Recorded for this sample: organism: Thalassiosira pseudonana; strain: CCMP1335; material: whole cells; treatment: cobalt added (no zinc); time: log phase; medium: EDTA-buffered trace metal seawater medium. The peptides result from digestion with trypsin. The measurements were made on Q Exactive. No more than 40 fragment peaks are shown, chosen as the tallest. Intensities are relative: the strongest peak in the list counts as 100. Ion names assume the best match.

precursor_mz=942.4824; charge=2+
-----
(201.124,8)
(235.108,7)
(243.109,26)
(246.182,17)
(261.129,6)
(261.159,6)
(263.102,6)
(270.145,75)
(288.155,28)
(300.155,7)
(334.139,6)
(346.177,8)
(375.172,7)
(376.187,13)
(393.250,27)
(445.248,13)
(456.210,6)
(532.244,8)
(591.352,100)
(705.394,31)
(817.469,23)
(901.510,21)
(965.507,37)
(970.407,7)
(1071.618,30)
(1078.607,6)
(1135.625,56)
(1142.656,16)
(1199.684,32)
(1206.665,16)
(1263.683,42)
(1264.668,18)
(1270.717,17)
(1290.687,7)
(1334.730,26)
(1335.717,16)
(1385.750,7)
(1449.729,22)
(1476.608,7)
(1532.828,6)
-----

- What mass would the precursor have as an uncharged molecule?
  Evaluating 2 × (m/z − 1.00728) gives 1882.950 Da.

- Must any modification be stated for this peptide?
  Yes. To be listed: oxidation on M11.

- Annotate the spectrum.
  {"201.124": "int(SI)", "235.108": "int(FD-CO)", "246.182": "y2", "261.129": "int(IM[Oxidation])", "261.159": "int(IF)", "263.102": "int(FD)", "270.145": "b3-H2O", "288.155": "b3", "334.139": "int(FDA)", "346.177": "int(PTF)", "375.172": "int(M[Oxidation]LN)", "376.187": "int(IFD)", "393.250": "y3", "445.248": "int(PTFV)", "532.244": "b5-H2O", "591.352": "y5", "705.394": "y6", "965.507": "y8", "1071.618": "y10-CH4SO", "1078.607": "y9", "1135.625": "y10", "1142.656": "y11-CH4SO", "1199.684": "y12-CH4SO", "1206.665": "y11", "1263.683": "y12", "1270.717": "y13-CH4SO", "1334.730": "y13", "1385.750": "y14-CH4SO", "1449.729": "y14"}

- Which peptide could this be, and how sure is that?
  SSIFDAGAGIM[Oxidation]LNPTFVK
ID confidence: very high
Competing matches: none close

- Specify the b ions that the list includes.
  b3.

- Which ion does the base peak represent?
  m/z 591.352 corresponds to y5, i.e. the last 5 residues (PTFVK), charge 1+.

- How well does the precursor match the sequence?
  Calculated m/z 942.4822 implies an error of +0.2 ppm.

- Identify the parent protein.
  Glyceraldehyde-3-phosphate dehydrogenase (GAPD1, B8BQU2, Thalassiosira pseudonana), residues 327 to 344.